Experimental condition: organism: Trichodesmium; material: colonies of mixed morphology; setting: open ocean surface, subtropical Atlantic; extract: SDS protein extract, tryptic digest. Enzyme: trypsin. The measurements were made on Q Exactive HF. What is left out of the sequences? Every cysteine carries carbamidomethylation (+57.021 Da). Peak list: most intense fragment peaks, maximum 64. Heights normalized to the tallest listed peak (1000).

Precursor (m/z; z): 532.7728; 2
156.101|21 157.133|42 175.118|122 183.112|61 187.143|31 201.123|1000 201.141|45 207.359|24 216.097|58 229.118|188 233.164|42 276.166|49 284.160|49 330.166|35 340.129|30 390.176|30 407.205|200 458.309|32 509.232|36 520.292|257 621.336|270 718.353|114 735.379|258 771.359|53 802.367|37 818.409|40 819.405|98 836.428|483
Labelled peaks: 175.118 y1 +R, 276.166 y2 +T, 407.205 y3 +M, 520.292 y4 +L, 621.336 y5 +T, 735.379 y6 +N, 836.428 y7 +T, 229.118 b2 +DL, 330.166 b3 +T, 390.176 y3-NH3, 718.353 y6-NH3, 818.409 y7-H2O, 819.405 y7-NH3, 201.123 a2, 216.097 internal TN
Best match: DLTNTLMTR - 99%
Measured neutral mass: 1063.531 Da | Residues whose order the peaks leave open: D1-L2